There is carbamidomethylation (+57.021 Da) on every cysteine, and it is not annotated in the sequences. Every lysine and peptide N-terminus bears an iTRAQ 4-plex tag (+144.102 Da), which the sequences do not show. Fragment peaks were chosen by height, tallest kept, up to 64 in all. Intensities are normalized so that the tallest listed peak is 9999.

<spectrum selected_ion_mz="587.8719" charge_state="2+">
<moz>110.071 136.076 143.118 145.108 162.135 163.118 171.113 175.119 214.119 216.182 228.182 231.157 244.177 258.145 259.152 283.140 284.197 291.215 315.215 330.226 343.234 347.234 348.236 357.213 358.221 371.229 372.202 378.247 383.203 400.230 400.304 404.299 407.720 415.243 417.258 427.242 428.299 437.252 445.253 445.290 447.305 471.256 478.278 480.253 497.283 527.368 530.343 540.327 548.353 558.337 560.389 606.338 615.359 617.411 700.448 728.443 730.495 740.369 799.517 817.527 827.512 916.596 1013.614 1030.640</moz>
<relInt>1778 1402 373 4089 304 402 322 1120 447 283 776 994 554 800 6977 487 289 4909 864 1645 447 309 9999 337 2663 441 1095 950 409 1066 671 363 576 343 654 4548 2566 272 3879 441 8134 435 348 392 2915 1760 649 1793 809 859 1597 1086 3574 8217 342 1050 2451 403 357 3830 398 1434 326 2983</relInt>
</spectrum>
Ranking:
#1 NVSIGIVGK	0.99
Mods: only the fixed ones
Monoisotopic mass: 1173.7325 Da
Mass error: -2.8 ppm
Matched intensity: 73%
Bond coverage: 8 of 8
Protein's organism: Mus musculus
Order not fixed by the main ion series: none
Assigned peaks: 291.215 (y1), 348.236 (y2), 447.305 (y3), 560.389 (y4), 617.411 (y5), 730.495 (y6), 817.527 (y7), 916.596 (y8), 259.152 (b1), 358.221 (b2), 445.253 (b3), 558.337 (b4), 615.359 (b5), 728.443 (b6), 827.512 (b7), 799.517 (y7-H2O), 427.242 (b3-H2O), 540.327 (b4-H2O), 231.157 (a1), 330.226 (a2), 417.258 (a3), 530.343 (a4), 700.448 (a6), 143.118 (internal IG-CO), 171.113 (internal IG), 258.145 (internal SIG), 284.197 (internal IGI), 357.213 (internal VSIG), 371.229 (internal SIGI), 145.108 (intact tag)

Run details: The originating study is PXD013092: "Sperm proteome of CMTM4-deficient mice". Sample from Mus musculus. Recorded for this sample: material: sperm; itraq mix: Cmtm4 knockout and wild type. Peptides were generated by digestion with trypsin. Data acquired on Q Exactive.